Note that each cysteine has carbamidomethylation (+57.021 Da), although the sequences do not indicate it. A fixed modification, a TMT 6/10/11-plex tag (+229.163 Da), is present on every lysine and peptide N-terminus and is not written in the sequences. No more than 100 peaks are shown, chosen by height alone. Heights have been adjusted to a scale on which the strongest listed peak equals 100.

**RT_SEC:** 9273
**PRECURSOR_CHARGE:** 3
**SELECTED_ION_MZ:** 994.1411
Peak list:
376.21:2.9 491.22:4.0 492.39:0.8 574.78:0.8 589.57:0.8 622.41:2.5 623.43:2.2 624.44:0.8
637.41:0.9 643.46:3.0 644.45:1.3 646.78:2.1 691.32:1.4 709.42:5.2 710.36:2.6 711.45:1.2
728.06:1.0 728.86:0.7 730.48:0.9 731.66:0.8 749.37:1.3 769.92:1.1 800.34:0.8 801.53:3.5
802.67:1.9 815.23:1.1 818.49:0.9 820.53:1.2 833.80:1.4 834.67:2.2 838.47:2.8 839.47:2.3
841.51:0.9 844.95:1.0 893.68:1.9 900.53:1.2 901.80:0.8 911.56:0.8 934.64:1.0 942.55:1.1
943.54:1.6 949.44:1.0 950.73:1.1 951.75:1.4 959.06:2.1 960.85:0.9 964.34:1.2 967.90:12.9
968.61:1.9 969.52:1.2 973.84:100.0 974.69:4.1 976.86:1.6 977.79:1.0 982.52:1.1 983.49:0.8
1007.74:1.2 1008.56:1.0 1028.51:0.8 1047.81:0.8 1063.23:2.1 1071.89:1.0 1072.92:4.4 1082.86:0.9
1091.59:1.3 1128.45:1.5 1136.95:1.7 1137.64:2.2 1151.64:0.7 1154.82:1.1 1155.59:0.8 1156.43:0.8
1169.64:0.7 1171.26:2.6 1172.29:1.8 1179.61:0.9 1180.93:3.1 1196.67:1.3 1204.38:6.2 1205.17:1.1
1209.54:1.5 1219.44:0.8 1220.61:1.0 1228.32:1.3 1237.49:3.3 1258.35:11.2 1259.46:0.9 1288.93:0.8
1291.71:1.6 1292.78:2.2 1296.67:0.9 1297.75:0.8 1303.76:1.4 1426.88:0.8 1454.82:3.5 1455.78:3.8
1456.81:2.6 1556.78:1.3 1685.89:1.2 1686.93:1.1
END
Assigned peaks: 376.21 (y1); 491.22 (y2); 622.41 (y3); 709.42 (y4); 838.47 (y5); 643.46 (b4); 801.53 (b6); 1454.82 (b11); 1063.23 (b17-H2O^2+); 1171.26 (b19-H2O^2+); 492.39 (y2 isotope); 644.45 (b4 isotope); 710.36 (y4 isotope); 802.67 (b6 isotope); 1455.78 (b11 isotope)
Assignment: VSNISADDM(ox)LYTETDLEESMDK
Confidence: 90%
Competing matches: none close
Modified residues: oxidation on M9
Molecular formula: C119[13C]8H204N26[15N]2O49S2
Monoisotopic mass: 2979.3982 Da
Explained intensity: 15%
Bond coverage: 8 of 21
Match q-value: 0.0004
Source protein: Cleavage and polyadenylation specificity factor subunit 3 (CPSF3, Q9UKF6)
Residues: 113-134
Order not fixed by the main ion series: V1-I4, S5-A6, D7-Y11, T12-E17

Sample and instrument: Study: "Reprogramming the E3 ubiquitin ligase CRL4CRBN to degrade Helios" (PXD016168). The sample was sourced from Homo sapiens. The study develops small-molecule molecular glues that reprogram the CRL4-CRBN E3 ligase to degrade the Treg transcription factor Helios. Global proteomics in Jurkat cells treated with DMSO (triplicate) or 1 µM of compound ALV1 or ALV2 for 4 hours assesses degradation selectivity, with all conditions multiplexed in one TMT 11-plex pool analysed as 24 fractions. Conditions of this sample: run type: fraction series; strain: Jurkat; material: cells; health: T-cell acute lymphoblastic leukemia cell line; time: 4 hours; tmt channels: vehicle (DMSO) x3, ALV1 1 µM, ALV2 1 µM; fraction: 10. Digest: trypsin. Instrument: Orbitrap Fusion Lumos, CID. Expect fragment mass errors of up to 0.5 m/z.